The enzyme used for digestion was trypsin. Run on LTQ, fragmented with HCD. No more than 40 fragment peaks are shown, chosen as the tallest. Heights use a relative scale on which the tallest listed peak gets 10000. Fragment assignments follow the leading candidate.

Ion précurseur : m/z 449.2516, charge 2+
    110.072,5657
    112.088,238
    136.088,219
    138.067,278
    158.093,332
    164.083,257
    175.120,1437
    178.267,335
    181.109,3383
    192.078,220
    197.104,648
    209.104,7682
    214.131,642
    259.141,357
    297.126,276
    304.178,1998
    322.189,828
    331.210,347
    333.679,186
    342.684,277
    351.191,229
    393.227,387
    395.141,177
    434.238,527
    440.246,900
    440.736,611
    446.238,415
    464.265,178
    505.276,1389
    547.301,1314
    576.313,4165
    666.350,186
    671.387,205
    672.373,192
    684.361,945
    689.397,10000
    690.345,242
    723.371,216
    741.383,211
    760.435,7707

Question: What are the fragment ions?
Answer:
ion	m/z
y1 +R	175.120
y4 +SAT	434.238
y5 +A	505.276
y6 +A	576.313
y7 +L	689.397
y8 +A	760.435
b2 +HA	209.104
b3 +L	322.189
b4 +A	393.227
b5 +A	464.265
y1-NH3	158.093
y2-NH3	259.141
y7-H2O	671.387
y7-NH3	672.373
b3-H2O	304.178
a2	181.109
p-H2O++	440.246
p-NH3++	440.736
imm. H	110.072
imm. R-NH3	112.088

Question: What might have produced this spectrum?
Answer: HALAASATR - 99%
Probably co-isolated: GRHPAFGR, 2+, precursor 449.24. Ions: b2 214.131, b3 351.191, y5 547.301, b6 666.350, y6 684.361, b7 723.371